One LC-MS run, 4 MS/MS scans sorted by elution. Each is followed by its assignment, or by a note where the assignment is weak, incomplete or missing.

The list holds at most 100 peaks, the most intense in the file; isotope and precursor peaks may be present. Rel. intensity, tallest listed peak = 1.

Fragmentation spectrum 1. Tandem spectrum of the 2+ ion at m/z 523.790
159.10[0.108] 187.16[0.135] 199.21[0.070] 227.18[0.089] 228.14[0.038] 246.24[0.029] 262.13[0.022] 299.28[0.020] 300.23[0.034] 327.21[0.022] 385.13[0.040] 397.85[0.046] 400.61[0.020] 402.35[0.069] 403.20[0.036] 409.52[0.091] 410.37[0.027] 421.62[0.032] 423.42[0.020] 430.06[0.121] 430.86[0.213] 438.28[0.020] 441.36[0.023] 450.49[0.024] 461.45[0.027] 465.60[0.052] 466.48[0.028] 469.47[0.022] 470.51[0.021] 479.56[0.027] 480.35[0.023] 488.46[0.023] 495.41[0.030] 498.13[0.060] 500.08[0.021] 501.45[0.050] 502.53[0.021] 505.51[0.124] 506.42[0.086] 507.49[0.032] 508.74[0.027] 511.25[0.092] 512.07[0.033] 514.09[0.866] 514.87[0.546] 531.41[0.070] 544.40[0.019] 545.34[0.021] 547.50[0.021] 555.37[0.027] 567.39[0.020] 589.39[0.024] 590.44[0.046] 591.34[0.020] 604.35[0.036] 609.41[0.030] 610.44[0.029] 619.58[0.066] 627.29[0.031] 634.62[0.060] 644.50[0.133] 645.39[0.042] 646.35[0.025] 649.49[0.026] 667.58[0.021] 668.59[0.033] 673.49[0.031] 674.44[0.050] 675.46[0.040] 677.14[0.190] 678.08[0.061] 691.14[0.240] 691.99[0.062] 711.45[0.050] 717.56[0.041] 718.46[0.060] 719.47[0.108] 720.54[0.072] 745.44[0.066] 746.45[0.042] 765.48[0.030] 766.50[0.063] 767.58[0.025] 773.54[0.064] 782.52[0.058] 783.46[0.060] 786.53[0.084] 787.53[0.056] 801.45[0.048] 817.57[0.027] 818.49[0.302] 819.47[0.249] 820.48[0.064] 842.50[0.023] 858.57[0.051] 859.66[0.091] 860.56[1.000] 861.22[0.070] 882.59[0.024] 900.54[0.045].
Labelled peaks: a2 at 159.10, b2 at 187.16, y4 at 402.35, y8++ at 430.86, y5 at 531.41, y6 at 644.50, y7 at 773.54, b8-H2O at 783.46, b8 at 801.45, y8-H2O at 842.50, y8 at 860.56, b9-H2O at 882.59, b9 at 900.54
Best candidate: SVSEIEGVVK, 99%
Source protein: Cytosol non-specific dipeptidase (SAMN02745229_01501, A0A1M5YJ88)
Neutral mass: 1045.565 Da
Order not fixed by the main ion series: S1-V2, G7-V8

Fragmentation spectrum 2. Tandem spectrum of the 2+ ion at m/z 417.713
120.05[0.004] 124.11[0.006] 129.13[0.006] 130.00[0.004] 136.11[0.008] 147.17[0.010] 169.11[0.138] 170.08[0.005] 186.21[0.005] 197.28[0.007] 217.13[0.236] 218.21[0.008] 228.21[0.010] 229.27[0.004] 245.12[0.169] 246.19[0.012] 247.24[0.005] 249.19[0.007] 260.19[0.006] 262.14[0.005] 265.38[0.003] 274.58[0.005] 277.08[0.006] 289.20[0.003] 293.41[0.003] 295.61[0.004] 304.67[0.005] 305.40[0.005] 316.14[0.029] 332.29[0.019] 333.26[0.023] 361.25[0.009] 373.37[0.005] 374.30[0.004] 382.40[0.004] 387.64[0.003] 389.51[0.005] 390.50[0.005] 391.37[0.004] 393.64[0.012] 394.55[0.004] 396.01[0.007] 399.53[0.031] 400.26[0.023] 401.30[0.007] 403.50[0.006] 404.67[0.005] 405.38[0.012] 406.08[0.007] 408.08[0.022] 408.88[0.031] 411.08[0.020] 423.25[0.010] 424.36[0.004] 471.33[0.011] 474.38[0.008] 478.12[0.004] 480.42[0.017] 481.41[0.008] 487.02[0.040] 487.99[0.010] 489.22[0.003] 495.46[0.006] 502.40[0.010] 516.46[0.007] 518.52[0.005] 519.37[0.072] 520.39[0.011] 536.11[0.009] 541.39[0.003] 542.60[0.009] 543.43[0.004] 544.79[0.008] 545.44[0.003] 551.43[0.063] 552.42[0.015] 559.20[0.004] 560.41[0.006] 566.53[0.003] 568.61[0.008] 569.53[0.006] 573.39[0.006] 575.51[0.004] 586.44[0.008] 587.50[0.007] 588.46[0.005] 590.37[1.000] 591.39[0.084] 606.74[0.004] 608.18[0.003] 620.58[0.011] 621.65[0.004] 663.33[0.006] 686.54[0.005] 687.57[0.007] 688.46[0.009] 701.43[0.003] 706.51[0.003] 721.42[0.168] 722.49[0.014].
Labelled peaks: a2 at 217.13, b2 at 245.12, y3 at 333.26, precursor-H2O++ at 408.88, y4 at 519.37, y4 isotope at 520.39, y5 at 590.37, y5 isotope at 591.39, y6 at 721.42, y6 isotope at 722.49
Best candidate: IMAWADK, 80%; else something else, 20%
Neutral mass: 833.411 Da

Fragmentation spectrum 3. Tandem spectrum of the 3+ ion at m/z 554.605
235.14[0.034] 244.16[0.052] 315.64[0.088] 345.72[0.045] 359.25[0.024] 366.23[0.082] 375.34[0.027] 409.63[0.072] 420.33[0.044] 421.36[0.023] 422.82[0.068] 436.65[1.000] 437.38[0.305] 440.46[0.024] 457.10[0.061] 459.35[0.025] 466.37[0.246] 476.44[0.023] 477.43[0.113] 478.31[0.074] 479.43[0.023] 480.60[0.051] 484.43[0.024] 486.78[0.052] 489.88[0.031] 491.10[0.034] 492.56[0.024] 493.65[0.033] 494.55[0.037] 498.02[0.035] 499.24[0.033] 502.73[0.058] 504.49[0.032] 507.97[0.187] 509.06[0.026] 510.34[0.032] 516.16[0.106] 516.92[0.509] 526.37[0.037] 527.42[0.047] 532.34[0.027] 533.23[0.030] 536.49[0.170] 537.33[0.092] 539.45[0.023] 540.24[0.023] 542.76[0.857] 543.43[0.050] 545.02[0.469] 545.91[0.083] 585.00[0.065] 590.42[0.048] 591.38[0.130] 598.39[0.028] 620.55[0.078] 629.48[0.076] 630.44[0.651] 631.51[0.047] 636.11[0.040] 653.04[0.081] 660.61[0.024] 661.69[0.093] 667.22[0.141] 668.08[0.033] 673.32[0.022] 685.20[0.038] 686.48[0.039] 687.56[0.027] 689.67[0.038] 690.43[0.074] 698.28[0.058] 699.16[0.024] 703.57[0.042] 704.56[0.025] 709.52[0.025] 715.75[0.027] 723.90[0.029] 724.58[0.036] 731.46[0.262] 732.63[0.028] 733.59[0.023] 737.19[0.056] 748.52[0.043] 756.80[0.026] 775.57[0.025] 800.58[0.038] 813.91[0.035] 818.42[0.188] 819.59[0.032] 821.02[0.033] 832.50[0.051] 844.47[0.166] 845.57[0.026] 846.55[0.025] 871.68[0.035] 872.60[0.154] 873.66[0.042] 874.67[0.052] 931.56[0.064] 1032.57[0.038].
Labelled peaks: y6++ at 366.23, y7++ at 422.82, b8++ at 466.37, b9-H2O++ at 507.97, b9++ at 516.92, y9++ at 536.49, b5 at 591.38, y5 at 630.44, y5 isotope at 631.51, b6 at 690.43, y6 at 731.46, y6 isotope at 732.63, b7 at 818.42, b7 isotope at 819.59, y7 at 844.47, y7 isotope at 845.57, b8 at 931.56, b9 at 1032.57
Best candidate: QFEADVQLTPEEQK, 99%
Source protein: Uncharacterized conserved protein YaaN involved in tellurite resistance (SAMN02745229_02829, A0A1M5ZYL4)
Neutral mass: 1660.793 Da
Order not fixed by the main ion series: Q1-D5, P10-K14

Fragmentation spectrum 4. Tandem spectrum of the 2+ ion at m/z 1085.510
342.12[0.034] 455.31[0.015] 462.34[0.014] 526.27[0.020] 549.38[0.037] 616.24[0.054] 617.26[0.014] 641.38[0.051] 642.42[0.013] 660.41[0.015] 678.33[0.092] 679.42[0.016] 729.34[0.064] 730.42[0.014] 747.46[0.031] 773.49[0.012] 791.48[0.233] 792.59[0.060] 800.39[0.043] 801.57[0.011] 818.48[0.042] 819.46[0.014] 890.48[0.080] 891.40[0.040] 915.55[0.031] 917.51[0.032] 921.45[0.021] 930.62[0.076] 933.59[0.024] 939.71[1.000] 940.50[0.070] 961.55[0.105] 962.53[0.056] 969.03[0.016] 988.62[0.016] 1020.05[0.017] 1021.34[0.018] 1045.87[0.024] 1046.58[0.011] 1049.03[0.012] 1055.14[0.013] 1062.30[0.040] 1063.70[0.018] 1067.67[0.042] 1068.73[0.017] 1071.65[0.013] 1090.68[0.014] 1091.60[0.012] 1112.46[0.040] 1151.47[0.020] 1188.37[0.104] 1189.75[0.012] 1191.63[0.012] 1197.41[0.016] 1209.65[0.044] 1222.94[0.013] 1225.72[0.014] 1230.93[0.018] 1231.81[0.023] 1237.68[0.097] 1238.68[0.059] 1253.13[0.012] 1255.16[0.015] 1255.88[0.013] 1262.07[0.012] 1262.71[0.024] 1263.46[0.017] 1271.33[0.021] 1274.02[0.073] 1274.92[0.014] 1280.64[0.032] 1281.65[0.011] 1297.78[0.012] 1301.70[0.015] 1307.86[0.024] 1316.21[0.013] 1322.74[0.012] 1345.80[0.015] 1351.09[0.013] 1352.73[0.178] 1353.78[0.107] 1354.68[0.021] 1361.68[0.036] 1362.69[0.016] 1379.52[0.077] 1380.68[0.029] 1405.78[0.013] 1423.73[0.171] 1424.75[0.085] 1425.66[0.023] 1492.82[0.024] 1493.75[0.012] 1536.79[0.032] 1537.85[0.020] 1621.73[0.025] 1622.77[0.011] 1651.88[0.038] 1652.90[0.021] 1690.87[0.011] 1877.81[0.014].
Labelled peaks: y5 at 549.38, b5-H2O at 616.24, b5-H2O isotope at 617.26, y6 at 678.33, y6 isotope at 679.42, b6-H2O at 729.34, b6-H2O isotope at 730.42, b6 at 747.46, y7 at 791.48, y7 isotope at 792.59, b7-H2O at 800.39, b7-H2O isotope at 801.57, b7 at 818.48, b7 isotope at 819.46, y8 at 890.48, y8 isotope at 891.40, b8-H2O at 915.55, y17-H2O++ at 930.62, y17++ at 939.71, y9 at 961.55, y9 isotope at 962.53, b10 at 1209.65, y11 at 1237.68, y11 isotope at 1238.68, b11 at 1280.64, b11 isotope at 1281.65, y12 at 1352.73, y12 isotope at 1353.78, b12-H2O at 1361.68, b12-H2O isotope at 1362.69, b12 at 1379.52, b12 isotope at 1380.68, y13 at 1423.73, y13 isotope at 1424.75, b13 at 1492.82, b13 isotope at 1493.75, y14 at 1536.79, y14 isotope at 1537.85, b14 at 1621.73, b14 isotope at 1622.77, y15 at 1651.88, y15 isotope at 1652.90
Best candidate: EYPEDLADFEAVLESDLSK, 99%
Source protein: Condensation domain-containing protein (SAMN02745229_02180, A0A1M5ZDZ8)
Neutral mass: 2169.005 Da
Order not fixed by the main ion series: E1-Y2, P3-E4, F9-E10, S15-K19

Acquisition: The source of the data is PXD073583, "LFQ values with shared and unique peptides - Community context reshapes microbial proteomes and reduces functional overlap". Sample details: medium: YCFA medium. Digestion enzyme: trypsin. Fragmentation technique: CID. Fragment masses are of low resolution, good to about 0.5 m/z.